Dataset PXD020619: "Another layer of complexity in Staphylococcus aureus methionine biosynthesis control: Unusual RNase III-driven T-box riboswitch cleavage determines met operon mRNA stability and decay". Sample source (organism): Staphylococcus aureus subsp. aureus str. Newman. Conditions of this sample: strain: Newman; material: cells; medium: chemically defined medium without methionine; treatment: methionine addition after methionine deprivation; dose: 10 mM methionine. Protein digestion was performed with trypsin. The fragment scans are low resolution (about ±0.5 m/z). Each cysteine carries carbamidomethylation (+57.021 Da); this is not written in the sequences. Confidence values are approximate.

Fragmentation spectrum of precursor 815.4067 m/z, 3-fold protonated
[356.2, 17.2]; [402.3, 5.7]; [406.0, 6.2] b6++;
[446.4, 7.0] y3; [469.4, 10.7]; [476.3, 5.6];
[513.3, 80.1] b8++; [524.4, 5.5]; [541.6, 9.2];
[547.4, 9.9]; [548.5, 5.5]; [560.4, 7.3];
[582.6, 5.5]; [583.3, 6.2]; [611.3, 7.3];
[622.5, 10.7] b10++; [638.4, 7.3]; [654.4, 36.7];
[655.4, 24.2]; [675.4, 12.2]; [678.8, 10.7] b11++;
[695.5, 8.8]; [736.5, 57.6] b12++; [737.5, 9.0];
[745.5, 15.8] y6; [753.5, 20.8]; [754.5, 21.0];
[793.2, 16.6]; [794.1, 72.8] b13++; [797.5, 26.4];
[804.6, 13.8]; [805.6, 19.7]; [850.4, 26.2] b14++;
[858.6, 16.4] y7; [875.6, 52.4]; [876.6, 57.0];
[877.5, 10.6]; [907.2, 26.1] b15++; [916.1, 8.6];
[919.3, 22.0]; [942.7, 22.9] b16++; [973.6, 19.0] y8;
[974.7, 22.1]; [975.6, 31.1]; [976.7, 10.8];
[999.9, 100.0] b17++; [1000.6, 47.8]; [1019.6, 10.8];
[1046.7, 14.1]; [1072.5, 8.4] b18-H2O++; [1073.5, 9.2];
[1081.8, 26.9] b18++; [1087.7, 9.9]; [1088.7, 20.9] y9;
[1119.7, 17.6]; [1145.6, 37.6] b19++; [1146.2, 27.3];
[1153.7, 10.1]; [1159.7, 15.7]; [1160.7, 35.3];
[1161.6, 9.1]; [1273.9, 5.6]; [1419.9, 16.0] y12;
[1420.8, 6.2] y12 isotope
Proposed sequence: GYR(+10)R(+10)EEVDAFLDDIIADYQK(+8)
Match probability: 0.99
PTMs: a heavy SILAC label on R3, a heavy SILAC label on R4 and a heavy SILAC label on K20
Formula: C89[13C]18H162N18[15N]10O36
Calculated mass: 2443.2014 Da
Precursor error: -1.3 ppm
Matched intensity: 44%
Bond coverage: 12 of 19
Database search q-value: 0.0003
Protein match: Cell cycle protein GpsB (gpsB, A6QGZ6)
Precursor neutral mass: 2443.198 Da